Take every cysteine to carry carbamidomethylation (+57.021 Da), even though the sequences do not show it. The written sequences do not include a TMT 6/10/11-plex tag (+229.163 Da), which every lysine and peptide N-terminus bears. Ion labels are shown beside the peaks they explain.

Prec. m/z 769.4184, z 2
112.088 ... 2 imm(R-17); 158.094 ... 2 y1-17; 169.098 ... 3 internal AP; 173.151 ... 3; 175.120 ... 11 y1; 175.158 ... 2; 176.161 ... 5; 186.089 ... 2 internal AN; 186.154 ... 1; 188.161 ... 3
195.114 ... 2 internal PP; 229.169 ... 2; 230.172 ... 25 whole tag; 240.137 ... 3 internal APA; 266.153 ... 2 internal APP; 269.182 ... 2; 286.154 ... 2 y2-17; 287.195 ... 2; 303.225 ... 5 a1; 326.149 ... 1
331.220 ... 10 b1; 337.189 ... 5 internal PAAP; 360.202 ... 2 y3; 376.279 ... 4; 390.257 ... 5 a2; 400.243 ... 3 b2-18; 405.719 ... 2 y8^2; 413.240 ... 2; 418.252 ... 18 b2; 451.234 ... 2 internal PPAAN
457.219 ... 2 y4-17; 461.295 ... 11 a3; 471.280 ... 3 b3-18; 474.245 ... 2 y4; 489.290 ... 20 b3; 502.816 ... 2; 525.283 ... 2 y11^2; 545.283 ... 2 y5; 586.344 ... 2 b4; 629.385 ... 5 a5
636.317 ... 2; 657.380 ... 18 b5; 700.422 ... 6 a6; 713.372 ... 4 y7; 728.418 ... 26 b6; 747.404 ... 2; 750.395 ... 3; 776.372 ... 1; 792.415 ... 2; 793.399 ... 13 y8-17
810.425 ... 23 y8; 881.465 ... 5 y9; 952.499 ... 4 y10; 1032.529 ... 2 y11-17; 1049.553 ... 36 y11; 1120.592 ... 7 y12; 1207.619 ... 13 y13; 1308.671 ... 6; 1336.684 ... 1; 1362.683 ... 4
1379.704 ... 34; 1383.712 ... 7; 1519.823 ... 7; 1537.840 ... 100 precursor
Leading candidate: TSAPAAPPAANGQR
Assignment confidence: near certain, 99%
Mods: only the fixed ones; Molecular formula: C62[13C]4H109N20[15N]O21; Monoisotopic mass: 1536.8211 Da; Error: +0.7 ppm; Share of listed intensity explained: 81%; Bond coverage: 11 of 13; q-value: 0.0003; Protein match: Membrane protein involved in colicin uptake (H16_A1430, Q0KBQ6); Neutral mass: 1536.822 Da; Peptide ends: one end was not made by the enzyme; Order taken from the database: P8-A9, G12-Q13

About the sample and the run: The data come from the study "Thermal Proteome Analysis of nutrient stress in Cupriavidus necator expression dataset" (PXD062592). The biological material was derived from Cupriavidus necator H16. Sample conditions: strain: H16; material: cells. Enzymatic digestion was performed using trypsin. Spectra were acquired on Q Exactive. Charge deconvolution was applied to those fragments whose charge was readable.